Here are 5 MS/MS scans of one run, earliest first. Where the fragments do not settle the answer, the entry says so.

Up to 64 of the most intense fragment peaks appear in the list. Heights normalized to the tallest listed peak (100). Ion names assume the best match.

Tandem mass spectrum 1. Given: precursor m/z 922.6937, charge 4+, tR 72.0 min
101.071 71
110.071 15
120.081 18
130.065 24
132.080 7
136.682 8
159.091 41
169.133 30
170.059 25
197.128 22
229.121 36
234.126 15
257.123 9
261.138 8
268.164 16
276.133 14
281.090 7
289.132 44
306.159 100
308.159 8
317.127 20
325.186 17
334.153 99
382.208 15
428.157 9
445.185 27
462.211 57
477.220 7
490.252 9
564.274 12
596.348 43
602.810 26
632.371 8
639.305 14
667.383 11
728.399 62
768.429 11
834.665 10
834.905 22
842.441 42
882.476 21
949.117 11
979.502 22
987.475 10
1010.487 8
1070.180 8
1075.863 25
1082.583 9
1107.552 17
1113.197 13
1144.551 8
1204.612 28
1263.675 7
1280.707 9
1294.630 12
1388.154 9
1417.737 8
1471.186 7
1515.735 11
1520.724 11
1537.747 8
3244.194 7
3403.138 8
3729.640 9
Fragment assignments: 728.399 is y(7), 842.441 is y(8), 979.502 is y(9), 490.252 is y(9)++, 1107.552 is y(11), 1204.612 is y(12), 602.810 is y(12)++, 1520.724 is y(16), 564.274 is y(18)+++, 1294.630 is y(27)++, 949.117 is y(30)+++, 1515.735 is y(32)++, 334.153 is b(2), 462.211 is b(3), 1471.186 is y(31)-H2O++, 445.185 is b(3)-NH3, 306.159 is a(2), 169.133 is int. PV-CO, 197.128 is int. PV, 257.123 is int. ANA, 268.164 is int. PVA, 276.133 is int. FQ, 325.186 is int. QPV, 382.208 is int. PVAN, 477.220 is int. PGAHN, 101.071 is imm. Q, 110.071 is imm. H, 120.081 is imm. F, 159.091 is imm. W
Potential peptides:
* WFQPVANAADAEAVRGAQDVAGGSN(deam)PGAHNPSANLAR: possible
* WFQPVANAADAEAVRGAQ(deam)DVAGGSNPGAHNPSANLAR: unlikely
Too few site-determining ions to place the modification firmly.

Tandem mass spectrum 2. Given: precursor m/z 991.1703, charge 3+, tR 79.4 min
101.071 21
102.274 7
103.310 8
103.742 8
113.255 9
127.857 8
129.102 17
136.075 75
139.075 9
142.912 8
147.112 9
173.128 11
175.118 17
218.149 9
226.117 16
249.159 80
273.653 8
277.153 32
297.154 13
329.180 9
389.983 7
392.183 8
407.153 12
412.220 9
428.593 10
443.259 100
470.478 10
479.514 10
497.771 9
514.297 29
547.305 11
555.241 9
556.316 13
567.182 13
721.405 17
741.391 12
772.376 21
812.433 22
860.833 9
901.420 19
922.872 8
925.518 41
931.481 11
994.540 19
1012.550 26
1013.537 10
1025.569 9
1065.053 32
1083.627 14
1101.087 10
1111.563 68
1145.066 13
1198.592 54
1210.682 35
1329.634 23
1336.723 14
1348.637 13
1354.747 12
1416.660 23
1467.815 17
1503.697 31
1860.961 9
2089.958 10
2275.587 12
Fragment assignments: 147.112 is y(1), 218.149 is y(2), 443.259 is y(4), 514.297 is y(5), 772.376 is y(7), 901.420 is y(8), 1111.563 is y(10), 1198.592 is y(11), 1329.634 is y(12), 1416.660 is y(13), 1503.697 is y(14), 556.316 is b(5), 741.391 is b(7), 812.433 is b(8), 925.518 is b(9), 1012.550 is b(10), 1210.682 is b(12), 1354.747 is b(14), 1467.815 is b(15), 129.102 is y(1)-H2O, 329.180 is y(3)-NH3, 994.540 is b(10)-H2O, 497.771 is b(10)-H2O++, 547.305 is b(11)-H2O++, 1336.723 is b(14)-H2O, 226.117 is int. PQ, 297.154 is int. APQ, 101.071 is imm. Q, 1013.537 is b(10) 13C
Potential peptides:
* RLSAQGQAISVVGSLSSMSPLEEEAPQAK with an M+1 precursor: probable

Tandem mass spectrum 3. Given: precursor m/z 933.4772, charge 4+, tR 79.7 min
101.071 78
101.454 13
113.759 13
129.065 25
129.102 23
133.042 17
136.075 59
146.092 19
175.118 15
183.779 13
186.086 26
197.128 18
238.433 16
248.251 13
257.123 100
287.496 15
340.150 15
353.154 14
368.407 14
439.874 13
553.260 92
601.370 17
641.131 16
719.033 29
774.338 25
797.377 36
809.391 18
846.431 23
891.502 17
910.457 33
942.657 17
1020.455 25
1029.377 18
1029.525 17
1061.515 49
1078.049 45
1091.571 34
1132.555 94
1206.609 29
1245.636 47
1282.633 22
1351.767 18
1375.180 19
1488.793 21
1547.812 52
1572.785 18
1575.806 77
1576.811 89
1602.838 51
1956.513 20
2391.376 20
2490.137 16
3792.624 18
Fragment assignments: 175.118 is y(1), 601.370 is y(5), 1061.515 is y(9), 1132.555 is y(10), 1245.636 is y(11), 1602.838 is y(14), 1029.525 is y(19)++, 1078.049 is y(20)++, 719.033 is y(20)+++, 129.065 is b(2), 257.123 is b(3), 1282.633 is b(13), 1575.806 is b(16), 101.071 is a(2), 1547.812 is a(16), 186.086 is int. GQ, 197.128 is int. PV, 553.260 is int. PPATAD, 1576.811 is b(16) 13C
Potential peptides:
* AGQLDAEAAGLREPPVPPATADPFLLAESDEAKVQR with an M+1 precursor: probable

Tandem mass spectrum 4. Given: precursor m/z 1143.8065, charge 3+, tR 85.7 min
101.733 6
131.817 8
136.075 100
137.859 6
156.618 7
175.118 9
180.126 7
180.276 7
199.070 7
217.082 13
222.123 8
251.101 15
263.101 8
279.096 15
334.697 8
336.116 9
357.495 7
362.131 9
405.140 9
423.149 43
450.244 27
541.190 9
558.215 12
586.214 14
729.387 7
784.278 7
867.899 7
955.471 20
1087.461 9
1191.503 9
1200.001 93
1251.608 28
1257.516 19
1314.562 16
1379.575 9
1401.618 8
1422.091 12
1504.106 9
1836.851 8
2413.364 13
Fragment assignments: 175.118 is y(1), 450.244 is y(3), 955.471 is y(7), 1200.001 is y(19)++, 1257.516 is y(20)++, 1422.091 is y(23)++, 423.149 is b(4), 586.214 is b(5), 1401.618 is y(11)-NH3, 405.140 is b(4)-H2O, 784.278 is b(7)-H2O, 558.215 is a(5), 199.070 is int. SE-H2O, 217.082 is int. SE, 251.101 is int. YS, 279.096 is int. YD, 336.116 is int. GYD, 136.075 is imm. Y
Potential peptides:
* SGYDYSELDPEMEMAYEGQYDAYRDQFR with an M+1 precursor: probable

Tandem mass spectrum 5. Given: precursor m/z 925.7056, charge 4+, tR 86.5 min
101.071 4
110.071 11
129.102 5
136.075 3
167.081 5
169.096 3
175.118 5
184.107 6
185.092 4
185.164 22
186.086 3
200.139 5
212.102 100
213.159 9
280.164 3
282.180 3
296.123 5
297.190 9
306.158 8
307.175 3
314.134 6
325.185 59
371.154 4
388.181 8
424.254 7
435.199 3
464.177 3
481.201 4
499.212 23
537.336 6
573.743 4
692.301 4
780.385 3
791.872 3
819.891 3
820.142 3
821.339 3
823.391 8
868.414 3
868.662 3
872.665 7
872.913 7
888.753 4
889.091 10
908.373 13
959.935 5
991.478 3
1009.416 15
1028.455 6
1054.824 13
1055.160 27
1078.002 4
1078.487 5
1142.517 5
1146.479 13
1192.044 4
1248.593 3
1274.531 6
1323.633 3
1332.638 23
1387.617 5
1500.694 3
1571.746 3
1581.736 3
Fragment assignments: 175.118 is y(1), 306.158 is y(2), 435.199 is y(3), 692.301 is y(5), 821.339 is y(6), 908.373 is y(7), 1009.416 is y(8), 1146.479 is y(9), 573.743 is y(9)++, 1274.531 is y(10), 1387.617 is y(11), 1500.694 is y(12), 1571.746 is y(13), 959.935 is y(16)++, 1028.455 is y(17)++, 1078.002 is y(18)++, 1142.517 is y(19)++, 1192.044 is y(20)++, 1248.593 is y(21)++, 1332.638 is y(23)++, 888.753 is y(23)+++, 1581.736 is y(28)++, 1054.824 is y(28)+++, 213.159 is b(2), 424.254 is b(4), 537.336 is b(5), 1323.633 is y(23)-H2O++, 185.164 is a(2), 282.180 is int. PAL, 296.123 is int. PSE-H2O, 314.134 is int. PSE, 325.185 is int. IPN, 371.154 is int. PSEG, 499.212 is int. PSEGQ, 101.071 is imm. Q, 110.071 is imm. H, 889.091 is y(23)+++ 13C, 1055.160 is y(28)+++ 13C, 1078.487 is y(18)++ 13C
Potential peptides:
* VIPNLPSEGQPALVEVHSMEALLQHTSEQEEMR with an M+1 precursor: probable

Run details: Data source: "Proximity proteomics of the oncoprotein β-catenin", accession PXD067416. The biological source of the sample is Homo sapiens. The sample: strain: HEK293T; material: cells, streptavidin pull-down of biotinylated proteins; treatment: biotin; dose: 500 µM biotin; time: 0.5 h biotin labelling; medium: DMEM with 10% fetal bovine serum. Enzyme: trypsin. MS/MS on LTQ Orbitrap Velos, fragmentation by HCD.